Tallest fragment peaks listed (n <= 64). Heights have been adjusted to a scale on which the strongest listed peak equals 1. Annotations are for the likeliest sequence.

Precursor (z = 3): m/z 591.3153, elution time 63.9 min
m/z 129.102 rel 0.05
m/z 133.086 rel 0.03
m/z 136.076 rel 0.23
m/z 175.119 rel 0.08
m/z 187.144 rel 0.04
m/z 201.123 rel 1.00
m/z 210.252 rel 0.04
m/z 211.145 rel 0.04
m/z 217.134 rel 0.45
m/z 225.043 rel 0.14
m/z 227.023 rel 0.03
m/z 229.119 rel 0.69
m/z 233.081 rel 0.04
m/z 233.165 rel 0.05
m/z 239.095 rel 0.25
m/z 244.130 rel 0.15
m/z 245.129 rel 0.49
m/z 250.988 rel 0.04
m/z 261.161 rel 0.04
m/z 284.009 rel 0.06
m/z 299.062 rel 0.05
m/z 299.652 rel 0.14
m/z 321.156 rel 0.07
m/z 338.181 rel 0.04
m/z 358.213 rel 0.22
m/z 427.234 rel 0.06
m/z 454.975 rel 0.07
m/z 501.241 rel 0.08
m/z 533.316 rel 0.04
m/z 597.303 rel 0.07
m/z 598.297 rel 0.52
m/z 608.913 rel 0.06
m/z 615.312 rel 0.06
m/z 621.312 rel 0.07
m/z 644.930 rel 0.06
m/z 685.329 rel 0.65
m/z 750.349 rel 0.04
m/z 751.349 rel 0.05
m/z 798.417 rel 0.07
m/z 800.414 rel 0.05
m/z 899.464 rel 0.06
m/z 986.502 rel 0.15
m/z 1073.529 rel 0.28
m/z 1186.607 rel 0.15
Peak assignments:
ion	m/z
a2	201.123
b2	229.119
y5	685.329
y4	598.297
int. PF	245.129
int. PF-28	217.134
y9	1073.529
imm Y	136.076
int. LPF	358.213
y10	1186.607
y8	986.502
y4^2+	299.652
y1	175.119
y3	501.241
y2-17	321.156
y6	798.417
y7	899.464
int. FL-28	233.165
int. LP	211.145
int. FL	261.161
y2	338.181
Plausible peptides:
1. DLLPFLSSTISPYYR [confident]
Mods: none; Formula: C84H126N18O24; Calculated mass: 1770.9192 Da; Precursor mass error: +2.7 ppm; Matched intensity: 78%; Source protein: Alpha-crystallin A chain (CRYAA, P02489); Organism: Homo sapiens; Cleavage: one end was not made by the enzyme

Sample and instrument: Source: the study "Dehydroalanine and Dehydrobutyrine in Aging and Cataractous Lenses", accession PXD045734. The material is from Homo sapiens. Recorded for this sample: material: lens fiber cells; extract: urea-insoluble fraction; lens region: cortex. The protease here was trypsin. How were the spectra acquired? On Q Exactive, using HCD.